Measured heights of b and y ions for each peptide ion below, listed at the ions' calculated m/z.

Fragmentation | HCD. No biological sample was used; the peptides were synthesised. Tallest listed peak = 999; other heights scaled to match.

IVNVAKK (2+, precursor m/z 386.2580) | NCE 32
147.113; 317 (y1)
213.160; 150 (b2)
275.208; 304 (y2)
327.203; 118 (b3)
346.245; 366 (y3)
445.313; 140 (y4)
559.356; 999 (y5)
658.425; 544 (y6)

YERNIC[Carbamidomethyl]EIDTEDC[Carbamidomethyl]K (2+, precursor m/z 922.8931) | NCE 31
147.113; 118 (y1)
293.113; 21 (b2)
307.143; 999 (y2)
422.170; 269 (y3)
449.214; 64 (b3)
483.211; 23 (b7++)
539.753; 11 (b8++)
551.213; 94 (y4)
563.257; 49 (b4)
597.266; 28 (b9++)
647.790; 21 (b10++)
652.261; 369 (y5)
676.341; 92 (b5)
767.288; 207 (y6)
769.825; 13 (b12++)
776.840; 77 (y12++)
836.372; 80 (b6)
841.361; 17 (y13++)
880.372; 99 (y7)
965.415; 252 (b7)
1009.414; 37 (y8)
1078.499; 203 (b8)
1169.445; 61 (y9)
1193.526; 442 (b9)
1282.529; 19 (y10)
1294.573; 67 (b10)
1396.572; 54 (y11)
1423.616; 148 (b11)
1538.643; 484 (b12)
1698.673; 39 (b13)

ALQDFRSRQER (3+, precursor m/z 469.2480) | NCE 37
175.119; 999 (y1)
185.128; 223 (b2)
294.664; 41 (y4++)
304.162; 106 (y2)
313.187; 24 (b3)
338.180; 212 (y5++)
416.231; 26 (y6++)
428.214; 53 (b4)
432.220; 224 (y3)
487.762; 70 (b8++)
489.765; 554 (y7++)
547.279; 197 (y8++)
551.791; 30 (b9++)
575.282; 7 (b5)
588.321; 22 (y4)
611.308; 275 (y9++)
616.313; 84 (b10++)
667.850; 71 (y10++)
675.353; 44 (y5)
818.416; 7 (b7)

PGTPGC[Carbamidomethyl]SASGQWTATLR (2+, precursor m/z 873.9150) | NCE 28
155.081; 58 (b2)
175.119; 42 (y1)
256.129; 104 (b3)
288.203; 19 (y2)
353.182; 5 (b4)
389.251; 35 (y3)
410.203; 8 (b5)
460.288; 43 (y4)
561.336; 53 (y5)
570.234; 20 (b6)
657.266; 12 (b7)
669.317; 27 (y12++)
697.828; 3 (y13++)
728.303; 14 (b8)
746.354; 999 (y14++)
747.415; 64 (y6)
796.878; 156 (y15++)
815.335; 13 (b9)
825.389; 19 (y16++)
872.357; 3 (b10)
875.473; 24 (y7)
932.495; 91 (y8)
1000.415; 13 (b11)
1019.527; 135 (y9)
1090.564; 74 (y10)
1177.596; 88 (y11)
1186.495; 9 (b12)
1287.542; 4 (b13)
1337.627; 46 (y12)
1358.579; 5 (b14)
1394.648; 52 (y13)
1491.701; 120 (y14)

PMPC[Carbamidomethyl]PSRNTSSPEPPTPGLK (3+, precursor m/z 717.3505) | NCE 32
147.113; 110 (y1)
159.113; 31 (y3++)
229.101; 159 (b2)
355.216; 132 (y7++)
414.271; 291 (y4)
468.263; 76 (y9++)
612.372; 38 (y6)
709.424; 466 (y7)
832.934; 600 (y16++)
912.949; 113 (y17++)
935.520; 111 (y9)
961.475; 999 (y18++)
1022.552; 32 (y10)
1026.996; 39 (y19++)
1215.525; 63 (b11)

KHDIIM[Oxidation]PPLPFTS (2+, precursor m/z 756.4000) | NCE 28
106.050; 38 (y1)
207.098; 171 (y2)
266.161; 47 (b2)
354.166; 40 (y3)
381.188; 25 (b3)
426.226; 124 (b7++)
451.219; 829 (y4)
474.752; 135 (b8++)
494.272; 108 (b4)
531.294; 282 (b9++)
564.303; 30 (y5)
579.821; 235 (b10++)
607.356; 214 (b5)
653.355; 271 (b11++)
661.356; 45 (y6)
703.879; 253 (b12++)
754.392; 690 (b6)
758.408; 712 (y7)
851.444; 35 (b7)
905.444; 55 (y8)
948.497; 48 (b8)
1061.581; 999 (b9)
1305.702; 62 (b11)

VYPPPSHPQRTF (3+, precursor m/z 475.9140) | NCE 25
166.086; 216 (y1)
263.139; 132 (b2)
324.677; 56 (y5++)
485.249; 85 (y8++)
533.775; 340 (y9++)
582.301; 999 (y10++)
630.828; 40 (b11++)
648.346; 38 (y5)
663.833; 24 (y11++)
969.490; 55 (y8)

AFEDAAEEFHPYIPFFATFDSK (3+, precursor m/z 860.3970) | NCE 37
147.113; 196 (y1)
219.113; 951 (b2)
234.145; 770 (y2)
348.155; 102 (b3)
349.172; 326 (y3)
463.182; 58 (b4)
496.240; 325 (y4)
530.261; 30 (y9++)
534.219; 57 (b5)
597.288; 395 (y5)
668.325; 338 (y6)
668.335; 338 (y11++)
809.365; 27 (b14++)
815.393; 306 (y7)
962.462; 108 (y8)
1023.486; 26 (y17++)
1059.515; 999 (y9)
1116.518; 19 (y19++)
1147.469; 29 (b10)
1172.599; 110 (y10)
1173.523; 175 (b20++)
1335.662; 64 (y11)
1432.715; 400 (y12)
1569.774; 35 (y13)

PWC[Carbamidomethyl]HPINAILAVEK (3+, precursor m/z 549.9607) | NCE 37
147.113; 470 (y1)
276.155; 422 (y2)
284.139; 391 (b2)
291.118; 139 (b4++)
339.644; 62 (b5++)
375.224; 337 (y3)
444.170; 558 (b3)
446.261; 460 (y4)
453.208; 591 (b7++)
488.727; 999 (b8++)
545.269; 228 (b9++)
559.345; 579 (y5)
581.229; 912 (b4)
672.429; 167 (y6)
682.871; 48 (y12++)
743.466; 152 (y7)
857.509; 346 (y8)
905.409; 45 (b7)
970.593; 60 (y9)
976.446; 396 (b8)
1067.646; 240 (y10)
1089.530; 201 (b9)
1273.651; 53 (b11)

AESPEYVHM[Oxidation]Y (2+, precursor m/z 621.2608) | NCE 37
182.081; 40 (y1)
201.087; 999 (b2)
288.119; 102 (b3)
329.117; 288 (y2)
466.175; 646 (y3)
477.705; 182 (y7++)
565.244; 163 (y4)
677.278; 14 (b6)
728.307; 217 (y5)
776.346; 17 (b7)
857.350; 150 (y6)
954.403; 76 (y7)
1041.435; 43 (y8)

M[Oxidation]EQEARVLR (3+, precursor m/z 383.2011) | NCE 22
144.605; 1 (y2++)
175.119; 27 (y1)
194.139; 5 (y3++)
272.190; 75 (y4++)
277.085; 71 (b2)
288.203; 37 (y2)
307.708; 732 (y5++)
372.230; 409 (y6++)
381.166; 11 (b6++)
387.271; 62 (y3)
405.144; 34 (b3)
430.700; 3 (b7++)
436.259; 999 (y7++)
500.780; 521 (y8++)
534.186; 37 (b4)